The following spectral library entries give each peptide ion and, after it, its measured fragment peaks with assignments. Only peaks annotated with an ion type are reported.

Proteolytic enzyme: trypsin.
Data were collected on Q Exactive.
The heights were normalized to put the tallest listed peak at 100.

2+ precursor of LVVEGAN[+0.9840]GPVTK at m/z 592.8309
m/z 130.09 intensiteit 13 y1-NH3
m/z 147.11 intensiteit 16 y1
m/z 173.13 intensiteit 11 internal-VT-CO
m/z 185.16 intensiteit 100 a2
m/z 201.12 intensiteit 33 internal-VT
m/z 213.16 intensiteit 77 b2
m/z 229.12 intensiteit 26 internal-VE
m/z 248.16 intensiteit 17 y2
m/z 286.14 intensiteit 9 internal-VEG
m/z 300.15 intensiteit 21 y6-NH3^2+
m/z 312.23 intensiteit 9 b3
m/z 444.28 intensiteit 18 y4
m/z 501.30 intensiteit 63 y5
m/z 616.33 intensiteit 37 y6
m/z 687.37 intensiteit 12 y7
m/z 726.38 intensiteit 6 y8-H2O
m/z 744.39 intensiteit 70 y8
m/z 855.42 intensiteit 14 y9-H2O
m/z 873.43 intensiteit 50 y9
m/z 954.48 intensiteit 7 y10-H2O
m/z 972.50 intensiteit 54 y10
Chance of being right: 0.99